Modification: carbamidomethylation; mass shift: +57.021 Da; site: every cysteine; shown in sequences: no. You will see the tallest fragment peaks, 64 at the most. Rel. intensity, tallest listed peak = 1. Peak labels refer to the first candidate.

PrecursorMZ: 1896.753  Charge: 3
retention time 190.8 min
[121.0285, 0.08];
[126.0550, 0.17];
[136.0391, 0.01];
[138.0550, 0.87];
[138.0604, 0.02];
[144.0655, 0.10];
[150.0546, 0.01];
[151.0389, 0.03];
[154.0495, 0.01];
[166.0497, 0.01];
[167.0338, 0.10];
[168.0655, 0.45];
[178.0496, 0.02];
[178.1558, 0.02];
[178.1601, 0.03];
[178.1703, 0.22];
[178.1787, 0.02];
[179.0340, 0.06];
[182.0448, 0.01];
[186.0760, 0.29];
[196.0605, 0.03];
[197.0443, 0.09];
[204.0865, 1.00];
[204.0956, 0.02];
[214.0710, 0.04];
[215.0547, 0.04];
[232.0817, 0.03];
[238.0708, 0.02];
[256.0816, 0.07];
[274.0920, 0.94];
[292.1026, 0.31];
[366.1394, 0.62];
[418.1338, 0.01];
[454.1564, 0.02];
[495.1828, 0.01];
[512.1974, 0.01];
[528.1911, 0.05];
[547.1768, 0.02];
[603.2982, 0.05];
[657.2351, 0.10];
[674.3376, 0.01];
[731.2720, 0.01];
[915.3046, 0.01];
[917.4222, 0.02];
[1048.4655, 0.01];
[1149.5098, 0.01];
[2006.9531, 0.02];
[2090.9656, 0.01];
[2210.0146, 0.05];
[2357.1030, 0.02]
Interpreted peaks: 204.0865 -> ox HexNAc | 274.0920 -> ox NeuAc-H2O | 138.0550 -> ox HexNAc fragment | 366.1394 -> ox HexHexNAc | 168.0655 -> ox HexNAc-2H2O | 292.1026 -> ox NeuAc | 186.0760 -> ox HexNAc-H2O | 144.0655 -> ox HexNAc fragment | 657.2351 -> ox HexHexNAcNeuAc | 603.2982 -> y5 | 2210.0146 -> Y1 | 528.1911 -> ox Hex2HexNAc | 2006.9531 -> Y0 | 917.4222 -> y8 | 674.3376 -> y6 | 1149.5098 -> y10 | 512.1974 -> ox HexHexNAcFuc | 1048.4655 -> y9
Sequences that fit:
  AVISMLNETMNEAPEETK with an N-glycan of about 3680 Da, composition not settled, taking the precursor as the M+1 isotope peak (good, 90%)

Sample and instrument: Experimental condition: organism: Mus musculus; material: brain; treatment: untreated; extract: C18 desalting, MAX then HILIC glycopeptide enrichment. Proteolysis: trypsin. Peptides were fragmented with HCD and the spectra were recorded on Orbitrap Fusion Lumos.